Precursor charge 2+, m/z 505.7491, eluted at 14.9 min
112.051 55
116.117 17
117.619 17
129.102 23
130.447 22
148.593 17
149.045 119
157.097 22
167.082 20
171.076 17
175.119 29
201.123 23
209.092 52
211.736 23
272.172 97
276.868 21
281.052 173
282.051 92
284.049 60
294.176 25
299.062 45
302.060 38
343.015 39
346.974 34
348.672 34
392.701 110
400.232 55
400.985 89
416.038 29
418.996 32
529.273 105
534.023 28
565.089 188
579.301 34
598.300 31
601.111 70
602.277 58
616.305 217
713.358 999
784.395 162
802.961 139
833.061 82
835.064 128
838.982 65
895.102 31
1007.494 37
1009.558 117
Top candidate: EPAPSEQPR
Probability correct: 99%
Competing matches: none close
Modified residues: none; Formula: C42H67N13O16; Intensity explained: 48%; Bond coverage: 7 of 8; Species: Homo sapiens; Observed mass: 1009.484 Da; Order not fixed by the main ion series: E1-P2
Peak annotations: y1 (175.119) | b2-H2O (209.092) | y2 (272.172) | y6-NH3++ (348.672) | y7++ (392.701) | y3 (400.232) | y4 (529.273) | y5-H2O (598.300) | y5 (616.305) | y6 (713.358) | y7 (784.395)

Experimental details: The material is from Homo sapiens. Protease digestion: not performed. Tandem mass spectra were obtained on Orbitrap Ascend.